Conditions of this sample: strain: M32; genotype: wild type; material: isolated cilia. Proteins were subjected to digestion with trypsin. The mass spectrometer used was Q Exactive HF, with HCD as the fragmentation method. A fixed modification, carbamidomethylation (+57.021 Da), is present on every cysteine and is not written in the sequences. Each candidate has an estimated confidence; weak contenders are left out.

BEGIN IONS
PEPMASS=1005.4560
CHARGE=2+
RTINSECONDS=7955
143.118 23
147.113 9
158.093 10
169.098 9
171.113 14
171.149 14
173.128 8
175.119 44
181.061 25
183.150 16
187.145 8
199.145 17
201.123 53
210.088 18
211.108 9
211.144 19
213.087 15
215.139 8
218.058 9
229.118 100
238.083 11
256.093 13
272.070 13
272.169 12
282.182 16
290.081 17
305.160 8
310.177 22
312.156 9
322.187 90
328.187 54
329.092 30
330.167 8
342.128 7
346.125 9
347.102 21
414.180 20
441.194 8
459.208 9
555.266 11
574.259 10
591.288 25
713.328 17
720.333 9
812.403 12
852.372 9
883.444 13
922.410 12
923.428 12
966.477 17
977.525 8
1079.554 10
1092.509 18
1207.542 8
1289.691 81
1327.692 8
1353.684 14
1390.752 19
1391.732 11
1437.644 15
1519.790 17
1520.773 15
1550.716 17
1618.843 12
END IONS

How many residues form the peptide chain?
The peptide has 18 residues.

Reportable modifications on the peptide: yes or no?
Nope.

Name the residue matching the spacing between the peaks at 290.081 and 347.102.
Gap: 57.021 | Match: glycine (G) | Residue mass: 57.021

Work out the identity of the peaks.
175.119: y1; 322.187: y2; 591.288: y5; 720.333: y6; 922.410: y8; 1092.509: y10; 1207.542: y11; 1437.644: y13; 1550.716: y14; 290.081: b2; 347.102: b3; 158.093: y1-NH3; 305.160: y2-NH3; 574.259: y5-NH3; 272.070: b2-H2O; 329.092: b3-H2O; 555.266: b5-H2O; 346.125: TED internal; 459.208: LTED internal

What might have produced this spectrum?
ECGILTEDAVAMEGPDFR
Conf.: 99%
Lower-ranked matches: none in contention

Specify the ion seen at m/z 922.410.
m/z 922.410 is assigned as y8, that is, the last 8 residues (AMEGPDFR), charge 1+.

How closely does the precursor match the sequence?
The error is +5.2 ppm relative to the theoretical m/z of 1005.4508.

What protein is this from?
Calcium-transporting ATPase (CHLRE_12g505350v5, A0A2K3D2Z5), residues 619 to 636.

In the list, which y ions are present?
y1, y2, y5, y6, y8, y10, y11, y13 and y14.